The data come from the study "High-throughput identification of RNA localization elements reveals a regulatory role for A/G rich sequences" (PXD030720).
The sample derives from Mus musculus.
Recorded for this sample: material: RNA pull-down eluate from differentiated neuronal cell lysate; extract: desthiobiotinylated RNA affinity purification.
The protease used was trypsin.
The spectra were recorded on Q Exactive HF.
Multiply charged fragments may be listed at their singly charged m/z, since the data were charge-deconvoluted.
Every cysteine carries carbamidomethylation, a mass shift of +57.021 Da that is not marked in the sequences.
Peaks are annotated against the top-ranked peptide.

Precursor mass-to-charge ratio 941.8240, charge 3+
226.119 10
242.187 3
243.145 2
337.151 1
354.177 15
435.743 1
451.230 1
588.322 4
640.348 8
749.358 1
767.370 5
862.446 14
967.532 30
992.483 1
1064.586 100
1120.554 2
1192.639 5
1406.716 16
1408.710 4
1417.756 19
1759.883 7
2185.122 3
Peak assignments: 226.119 = int. PQ, 242.187 = int. LK, 354.177 = int. PQQ, 435.743 = y8 2+, 451.230 = int. QPPQ, 640.348 = b5, 967.532 = y9, 1064.586 = y10, 1192.639 = y11, 1406.716 = b12, 1417.756 = y13, 1759.883 = b15
Suggested sequence: (+42.01)-MLKPQPPQQTSQPQQPPPTQQAVAR, probability 90%
Formula: C122H199N37O38S; Matched intensity: 85%; From protein: Ataxin-2-like protein (Atxn2l, Q7TQH0); Position in protein: 1-25; Species: Mus musculus; Neutral mass: 2822.450 Da